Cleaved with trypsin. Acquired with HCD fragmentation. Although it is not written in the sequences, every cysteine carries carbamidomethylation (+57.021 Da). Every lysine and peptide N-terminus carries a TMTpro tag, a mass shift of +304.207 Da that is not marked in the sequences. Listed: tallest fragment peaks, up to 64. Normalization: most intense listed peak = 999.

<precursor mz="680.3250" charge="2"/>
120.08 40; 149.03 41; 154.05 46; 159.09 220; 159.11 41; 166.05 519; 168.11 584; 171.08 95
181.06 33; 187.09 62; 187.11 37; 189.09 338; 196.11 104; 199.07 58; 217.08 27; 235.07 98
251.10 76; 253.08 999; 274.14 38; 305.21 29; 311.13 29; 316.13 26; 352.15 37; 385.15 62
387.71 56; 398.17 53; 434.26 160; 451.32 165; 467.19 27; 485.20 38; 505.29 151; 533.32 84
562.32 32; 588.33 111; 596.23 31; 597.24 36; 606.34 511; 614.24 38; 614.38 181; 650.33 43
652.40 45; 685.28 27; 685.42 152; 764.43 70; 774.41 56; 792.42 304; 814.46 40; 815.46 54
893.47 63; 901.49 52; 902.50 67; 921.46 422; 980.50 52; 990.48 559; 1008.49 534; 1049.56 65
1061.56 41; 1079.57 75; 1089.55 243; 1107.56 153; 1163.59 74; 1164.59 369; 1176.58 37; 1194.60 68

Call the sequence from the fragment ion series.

The precursor ion (m/z 680.3250, charge 2+) has a neutral mass of 1358.635 Da.

y series, C-terminal residue first, counted from water plus a proton (19.018):
y1 166.05: +147.03 = M(+15.99)
y2 253.08: +87.03 = S
y3 352.15: +99.07 = V
Difference between MH+ and the last y ion: 1007.49 = a stretch that the mass alone does not identify

b ladder, read from the N-terminal end, beginning with a proton (1.007):
b1 434.26: +433.25 = E with the terminal +304.21
b2 505.29: +71.03 = A
b3 606.34: +101.05 = T
b4 792.42: +186.08 = W
b5 921.46: +129.04 = E
b6 1008.49: +87.03 = S
b7 1107.56: +99.07 = V
b8 1194.60: +87.04 = S
Delta mass, final b ion to full peptide (MH+ minus water): 147.03 = M(+15.99)

matched_peptide = EATWESVSM[Oxidation]; calculated_mass = 1358.635 Da.

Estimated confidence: confident
Peak annotations: 253.08 -> y2, 990.48 -> b6-H2O, 1008.49 -> b6, 166.05 -> y1, 606.34 -> b3, 921.46 -> b5, 189.09 -> y2-CH4SO, 792.42 -> b4, 1089.55 -> b7-H2O, 159.09 -> imm(W), 434.26 -> b1, 1107.56 -> b7, 505.29 -> b2, 588.33 -> b3-H2O, 235.07 -> y2-H2O, 1079.57 -> a7, 764.43 -> a4, 1194.60 -> b8, 893.47 -> a5, 199.07 -> int ES-H2O, 774.41 -> b4-H2O, 980.50 -> a6, 159.11 -> int SV-CO, 274.14 -> int SVS, 352.15 -> y3, 187.11 -> int SV, 1176.58 -> b8-H2O, 305.21 -> whole tag, 217.08 -> int ES, 316.13 -> int WE